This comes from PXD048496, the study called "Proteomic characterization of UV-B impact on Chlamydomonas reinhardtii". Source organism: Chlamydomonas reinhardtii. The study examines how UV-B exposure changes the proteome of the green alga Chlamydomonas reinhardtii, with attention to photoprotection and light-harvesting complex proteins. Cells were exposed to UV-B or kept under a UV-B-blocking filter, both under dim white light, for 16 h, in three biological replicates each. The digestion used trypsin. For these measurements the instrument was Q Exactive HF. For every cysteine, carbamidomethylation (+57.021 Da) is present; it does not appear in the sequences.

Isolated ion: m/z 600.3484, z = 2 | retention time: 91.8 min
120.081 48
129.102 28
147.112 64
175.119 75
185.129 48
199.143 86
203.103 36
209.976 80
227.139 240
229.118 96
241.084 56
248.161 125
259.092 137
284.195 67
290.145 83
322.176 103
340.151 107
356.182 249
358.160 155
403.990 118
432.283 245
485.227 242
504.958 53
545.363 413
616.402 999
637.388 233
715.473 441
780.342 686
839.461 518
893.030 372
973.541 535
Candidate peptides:
* (+27.99)-VVEEVALIATK (90%)
Mods: formylation on the N-terminus
Formula: C54H94N12O18
Calculated monoisotopic mass: 1198.6809 Da
Bond coverage: 8 of 10
Source protein: Uncharacterized protein (CHLRE_12g498250v5, A8JGK1)
Position in protein: 34-44
Protein's organism: Chlamydomonas reinhardtii
Precursor neutral mass: 1198.682 Da
Stretches of unproven order: V1-V2, I8-A9
Fragment ions:
129.102: y1-H2O
147.112: y1
185.129: int. AL
199.143: a2
227.139: b2
229.118: int. VE
241.084: int. EE-H2O
248.161: y2
259.092: int. EE
284.195: int. VAL
340.151: int. VEE-H2O
356.182: b3
358.160: int. VEE
432.283: y4
485.227: b4
545.363: y5
616.402: y6
715.473: y7